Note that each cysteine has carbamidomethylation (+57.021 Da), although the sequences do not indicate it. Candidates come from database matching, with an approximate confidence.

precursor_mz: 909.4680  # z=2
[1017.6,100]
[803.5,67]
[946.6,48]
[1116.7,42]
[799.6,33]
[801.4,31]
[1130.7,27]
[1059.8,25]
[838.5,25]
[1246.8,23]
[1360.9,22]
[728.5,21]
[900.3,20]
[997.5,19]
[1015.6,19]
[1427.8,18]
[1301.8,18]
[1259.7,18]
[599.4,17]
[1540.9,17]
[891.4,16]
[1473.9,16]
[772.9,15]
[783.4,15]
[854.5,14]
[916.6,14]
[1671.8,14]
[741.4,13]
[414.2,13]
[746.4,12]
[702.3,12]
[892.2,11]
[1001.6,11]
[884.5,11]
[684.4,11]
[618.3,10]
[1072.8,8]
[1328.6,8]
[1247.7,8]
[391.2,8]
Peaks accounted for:
391.2	y3
618.3	y5
684.4	b8-18
702.3	b8
728.5	y6-18 or y14-18^2
746.4	y6
772.9	y15^2
783.4	b9-18
801.4	b9
803.5	y7
838.5	y16^2
884.5	b10-18
900.3	parent-18^2
916.6	y8
997.5	b11-18
1015.6	b11
1017.6	y9
1116.7	y10
1301.8	y12
1328.6	b14
1427.8	b15
1473.9	y14
1540.9	b16
1671.8	b17
Sequences that fit:
- AAMAGDGQVTLGQQVIMK [99%]
Mods: none
Theoretical neutral mass: 1816.9175 Da
Precursor mass error: +2.1 ppm
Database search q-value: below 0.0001
Protein: ATP-dependent protease subunit HslV (hslV, A6QGF3)
Protein positions: 20-37
Taxon: Staphylococcus aureus

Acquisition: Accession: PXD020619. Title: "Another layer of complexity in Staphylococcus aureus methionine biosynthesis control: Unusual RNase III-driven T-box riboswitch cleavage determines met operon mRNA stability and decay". The sample was taken from Staphylococcus aureus subsp. aureus str. Newman. Recorded for this sample: strain: Newman; material: cells; medium: chemically defined medium without methionine; treatment: methionine addition after methionine deprivation; dose: 10 mM methionine; time: 240 min after methionine addition; method: Orbitrap Elite, label-free. The protease here was trypsin. Precursors were fragmented using CID. Low-resolution MS/MS; allow 0.5 m/z on fragment masses.